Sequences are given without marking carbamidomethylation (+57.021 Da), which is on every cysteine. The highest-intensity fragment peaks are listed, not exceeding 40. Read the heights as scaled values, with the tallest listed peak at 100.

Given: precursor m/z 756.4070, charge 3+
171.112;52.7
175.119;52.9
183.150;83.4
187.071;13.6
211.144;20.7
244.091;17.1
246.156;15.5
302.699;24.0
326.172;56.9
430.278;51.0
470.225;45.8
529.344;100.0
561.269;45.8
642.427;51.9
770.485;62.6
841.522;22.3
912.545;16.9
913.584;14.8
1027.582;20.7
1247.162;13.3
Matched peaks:
175.119	y1
246.156	y2
430.278	y4
529.344	y5
642.427	y6
770.485	y7
841.522	y8
1027.582	y10
171.112	b2
561.269	b5
183.150	int. PI-CO
187.071	int. DA
211.144	int. PI
244.091	int. EN
326.172	int. DPL
470.225	int. PISGD
Best candidate: AVENFPISGDPLDAAQIVALAR - near certain
Precursor error: +1.5 ppm
Explained intensity: 91%
Backbone bonds with an ion: 10 of 21
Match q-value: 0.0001
Precursor neutral mass: 2266.199 Da
Order not fixed by the main ion series: A1-V2, E3-F5, P6-L12, D13-A14, A19-L20

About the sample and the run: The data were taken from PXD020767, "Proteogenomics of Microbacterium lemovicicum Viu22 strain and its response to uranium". The sample was prepared from Microbacterium sp. LEw-1055. Shotgun proteomics of the bacterium Microbacterium lemovicicum Viu22 exposed to 10 µM uranyl nitrate versus an untreated control, sampled at 30 min, 4 h and 24 h. Proteins were identified against a database derived from the strain's complete genome. Recorded for this sample: strain: Viu22. Digest: trypsin. The spectra were recorded on Q Exactive HF.